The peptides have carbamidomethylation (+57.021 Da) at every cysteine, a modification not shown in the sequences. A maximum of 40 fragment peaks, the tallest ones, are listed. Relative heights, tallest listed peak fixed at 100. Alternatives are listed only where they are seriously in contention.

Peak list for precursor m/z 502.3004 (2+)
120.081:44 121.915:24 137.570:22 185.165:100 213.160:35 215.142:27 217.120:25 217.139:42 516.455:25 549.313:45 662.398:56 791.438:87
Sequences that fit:
  VLELFNIR, probability 90%
Elemental formula: C47H78N12O12; Calculated monoisotopic mass: 1002.5862 Da; Mass error: +0.0 ppm; Share of listed intensity explained: 69%; Species: Proteus mirabilis; Neutral mass: 1002.586 Da; Order taken from the database: V1-L2, F5-R8
Fragment matches: immonium F at 120.08 | a2 at 185.17 | b2 at 213.16 | y4 at 549.31 | y5 at 662.40 | y6 at 791.44

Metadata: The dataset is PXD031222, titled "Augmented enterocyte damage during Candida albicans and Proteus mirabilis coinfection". Species listed for the study: Candida albicans and Proteus mirabilis HI4320. Sample details: strain: HI4320; medium: KBM cell culture medium; treatment: none (unconditioned medium); time: 5 h. Proteolysis was carried out with trypsin. MS instrument: Q Exactive HF.